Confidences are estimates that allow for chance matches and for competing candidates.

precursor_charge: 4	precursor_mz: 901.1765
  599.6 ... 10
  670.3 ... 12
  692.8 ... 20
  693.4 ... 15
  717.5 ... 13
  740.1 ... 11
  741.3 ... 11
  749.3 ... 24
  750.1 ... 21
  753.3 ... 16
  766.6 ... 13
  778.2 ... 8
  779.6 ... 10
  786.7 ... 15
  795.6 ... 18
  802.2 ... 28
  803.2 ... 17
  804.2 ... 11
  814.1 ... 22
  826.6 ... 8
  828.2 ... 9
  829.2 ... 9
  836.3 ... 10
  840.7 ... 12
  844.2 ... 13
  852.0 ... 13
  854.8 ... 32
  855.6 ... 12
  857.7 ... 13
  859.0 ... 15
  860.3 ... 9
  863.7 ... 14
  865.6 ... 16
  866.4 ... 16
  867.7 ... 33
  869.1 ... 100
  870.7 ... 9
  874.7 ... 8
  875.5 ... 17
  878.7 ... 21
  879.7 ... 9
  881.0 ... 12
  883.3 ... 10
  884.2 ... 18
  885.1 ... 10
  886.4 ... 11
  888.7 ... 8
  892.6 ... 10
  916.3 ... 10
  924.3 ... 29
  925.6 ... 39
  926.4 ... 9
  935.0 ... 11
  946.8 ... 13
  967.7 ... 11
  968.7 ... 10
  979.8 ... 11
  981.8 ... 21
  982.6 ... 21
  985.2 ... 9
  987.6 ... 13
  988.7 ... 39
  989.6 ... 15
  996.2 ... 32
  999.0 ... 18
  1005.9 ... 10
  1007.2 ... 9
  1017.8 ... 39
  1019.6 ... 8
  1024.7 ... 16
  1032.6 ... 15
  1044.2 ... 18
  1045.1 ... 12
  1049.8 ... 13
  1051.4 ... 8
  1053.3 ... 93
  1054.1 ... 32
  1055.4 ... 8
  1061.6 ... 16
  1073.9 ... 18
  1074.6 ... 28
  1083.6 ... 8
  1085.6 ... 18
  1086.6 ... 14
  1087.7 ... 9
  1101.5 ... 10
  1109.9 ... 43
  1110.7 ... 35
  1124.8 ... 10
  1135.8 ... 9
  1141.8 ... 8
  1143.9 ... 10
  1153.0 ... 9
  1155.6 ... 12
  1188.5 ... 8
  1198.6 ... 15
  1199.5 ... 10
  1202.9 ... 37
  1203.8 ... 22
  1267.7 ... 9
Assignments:
| m/z | ion |
|---|---|
| 778.2 | y_7 |
| 867.7 | y_16²⁺ |
| 988.7 | y_18²⁺ +EI |
| 1053.3 | y_19²⁺ +E |
| 1109.9 | y_20²⁺ +L |
| 1202.9 | y_21²⁺ +W |
| 1198.6 | b_11 |
| 935.0 | b_16²⁺ |
| 999.0 | b_17²⁺ +Q |
| 1199.5 | b_11 M+1 |
Putative IDs:
#1 SEGHTDEEAELWLEEIQTAIDNANKDAQFGLK [highly likely]
Modifications: none; Chemical formula: C155H237N41O58; Intensity explained: 18%; Backbone bonds with an ion: 7 of 31; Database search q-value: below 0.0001; Precursor neutral mass: 3600.677 Da

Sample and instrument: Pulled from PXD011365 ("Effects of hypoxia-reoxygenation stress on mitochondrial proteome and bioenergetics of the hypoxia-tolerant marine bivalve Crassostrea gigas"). The sample was sourced from Magallana gigas. Experimental condition: material: gill mitochondria; extract: phosphoprotein-enriched mitochondrial proteins. The sample was digested using trypsin. Expect fragment mass errors of up to 0.5 m/z.